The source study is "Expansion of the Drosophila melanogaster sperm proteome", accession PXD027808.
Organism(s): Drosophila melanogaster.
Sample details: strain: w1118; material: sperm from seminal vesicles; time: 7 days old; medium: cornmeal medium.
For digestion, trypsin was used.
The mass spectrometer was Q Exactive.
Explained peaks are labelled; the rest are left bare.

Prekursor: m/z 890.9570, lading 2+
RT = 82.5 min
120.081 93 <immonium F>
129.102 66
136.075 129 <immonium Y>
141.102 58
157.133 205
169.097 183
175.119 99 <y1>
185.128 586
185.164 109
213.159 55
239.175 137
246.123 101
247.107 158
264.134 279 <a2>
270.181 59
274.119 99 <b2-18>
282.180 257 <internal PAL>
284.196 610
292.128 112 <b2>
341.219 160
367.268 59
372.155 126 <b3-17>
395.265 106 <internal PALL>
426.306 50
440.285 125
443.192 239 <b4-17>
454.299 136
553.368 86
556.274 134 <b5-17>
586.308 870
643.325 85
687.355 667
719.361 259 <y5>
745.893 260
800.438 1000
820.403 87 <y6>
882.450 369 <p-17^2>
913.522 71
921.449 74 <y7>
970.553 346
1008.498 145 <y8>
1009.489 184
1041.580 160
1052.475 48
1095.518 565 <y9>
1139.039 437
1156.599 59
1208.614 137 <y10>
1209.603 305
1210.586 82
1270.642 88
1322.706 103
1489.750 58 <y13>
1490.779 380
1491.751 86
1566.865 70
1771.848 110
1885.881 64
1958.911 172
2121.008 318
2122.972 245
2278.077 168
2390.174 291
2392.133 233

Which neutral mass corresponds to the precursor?
The neutral mass is 1779.899 Da, from (m/z − 1.00728) × 2.

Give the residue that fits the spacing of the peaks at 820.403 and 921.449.
The gap is 101.046, which matches threonine (T), residue mass 101.048.

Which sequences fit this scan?
QYPALLSSTTPNWFR
P(correct): 99%
Probably co-isolated: ALVIGVYADEEDKNDAGILTPAGWR [z=3] - b2 (185.128) | b3 (284.196) | b5 (454.299) | b6 (553.368) | y5 (586.308) | y6 (687.355) | y7 (800.438) | y8 (913.522) | y10 (1041.580) | y11 (1156.599) | y12 (1270.642) | y16 (1771.848)